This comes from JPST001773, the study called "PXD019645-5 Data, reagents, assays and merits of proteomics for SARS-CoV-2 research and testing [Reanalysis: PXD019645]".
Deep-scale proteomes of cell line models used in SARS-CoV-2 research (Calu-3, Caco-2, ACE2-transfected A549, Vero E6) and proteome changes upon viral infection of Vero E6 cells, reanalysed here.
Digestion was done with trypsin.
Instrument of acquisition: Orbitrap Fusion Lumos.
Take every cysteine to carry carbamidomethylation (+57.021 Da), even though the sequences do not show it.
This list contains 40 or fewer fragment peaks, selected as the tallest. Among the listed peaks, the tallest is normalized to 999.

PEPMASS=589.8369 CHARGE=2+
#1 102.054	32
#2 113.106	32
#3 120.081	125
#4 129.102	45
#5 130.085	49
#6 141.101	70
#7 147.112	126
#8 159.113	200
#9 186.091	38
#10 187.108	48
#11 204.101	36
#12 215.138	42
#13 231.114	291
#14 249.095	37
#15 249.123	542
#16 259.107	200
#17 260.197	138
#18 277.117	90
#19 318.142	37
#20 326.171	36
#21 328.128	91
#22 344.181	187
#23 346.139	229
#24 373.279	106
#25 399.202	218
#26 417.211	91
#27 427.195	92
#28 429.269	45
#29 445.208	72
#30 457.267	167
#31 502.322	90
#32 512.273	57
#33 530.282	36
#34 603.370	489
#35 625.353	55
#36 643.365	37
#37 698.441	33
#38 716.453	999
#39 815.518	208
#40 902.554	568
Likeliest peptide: EFSVLTELLK (confidence 99%)
Formula: C55H91N11O17 | Calculated mass: 1177.6594 Da | Matched intensity: 79% | Backbone bonds with an ion: 8 of 9 | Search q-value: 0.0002 | Neutral mass: 1177.659 Da | Order not fixed by the main ion series: E1-F2
Identified fragments: y1 (147.112); y2 (260.197); y3 (373.279); y4 (502.322); y5 (603.370); y6 (716.453); y7 (815.518); y8 (902.554); b2 (277.117); y1-H2O (129.102); y1-NH3 (130.085); y6-H2O (698.441); b2-H2O (259.107); b3-H2O (346.139); b4-H2O (445.208); a1 (102.054); a2 (249.123); SV-CO internal (159.113); SV internal (187.108); LT internal (215.138); LTE-H2O internal (326.171); LTE internal (344.181); LTEL internal (457.267); imm. F (120.081)